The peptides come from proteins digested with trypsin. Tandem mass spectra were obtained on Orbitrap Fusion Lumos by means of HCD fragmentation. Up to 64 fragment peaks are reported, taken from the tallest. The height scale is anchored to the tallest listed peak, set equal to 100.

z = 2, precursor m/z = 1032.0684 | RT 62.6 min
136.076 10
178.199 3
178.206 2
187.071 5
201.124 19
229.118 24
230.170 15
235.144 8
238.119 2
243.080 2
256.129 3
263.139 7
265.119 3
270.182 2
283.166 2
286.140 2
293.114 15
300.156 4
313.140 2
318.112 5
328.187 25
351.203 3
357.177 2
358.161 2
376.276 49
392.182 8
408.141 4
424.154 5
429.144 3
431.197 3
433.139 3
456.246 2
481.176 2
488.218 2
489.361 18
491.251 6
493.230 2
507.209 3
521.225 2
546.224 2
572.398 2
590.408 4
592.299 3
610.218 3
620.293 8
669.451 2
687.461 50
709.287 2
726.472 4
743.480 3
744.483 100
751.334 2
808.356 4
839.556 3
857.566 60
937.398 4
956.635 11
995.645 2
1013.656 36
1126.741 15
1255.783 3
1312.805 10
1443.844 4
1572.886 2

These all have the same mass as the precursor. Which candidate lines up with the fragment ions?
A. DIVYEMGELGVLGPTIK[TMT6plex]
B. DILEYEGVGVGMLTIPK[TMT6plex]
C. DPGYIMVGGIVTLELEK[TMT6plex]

Answer: A, DIVYEMGELGVLGPTIK[TMT6plex]. b and y ions matched in the spectrum: 20 for A, 3 for B and 1 for C.

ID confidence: 99%
Fragment ions: y1 +K[TMT6plex] 376.276; y2 +I 489.361; y3 +T 590.408; y4 +P 687.461; y5 +G 744.483; y6 +L 857.566; y7 +V 956.635; y8 +G 1013.656; y9 +L 1126.741; y10 +E 1255.783; y11 +G 1312.805; y12 +M 1443.844; y13 +E 1572.886; b2 +DI 229.118; b3 +V 328.187; b4 +Y 491.251; b5 +E 620.293; b6 +M 751.334; b7 +G 808.356; b8 +E 937.398; y3-H2O 572.398; y4-H2O 669.451; y5-H2O 726.472; y6-H2O 839.556; y8-H2O 995.645; a2 201.124; a5 592.299; internal GE 187.071; internal VY-CO 235.144; internal GPT-H2O 238.119; internal GPT 256.129; internal VY 263.139; internal YE-CO 265.119; internal LGV 270.182; internal YE 293.114; internal GEL 300.156; internal EMG 318.112; internal GELG 357.177; internal VYE 392.182; internal YEM 424.154; internal MGEL 431.197; internal YEMG 481.176; immonium Y 136.076; tag ion 230.170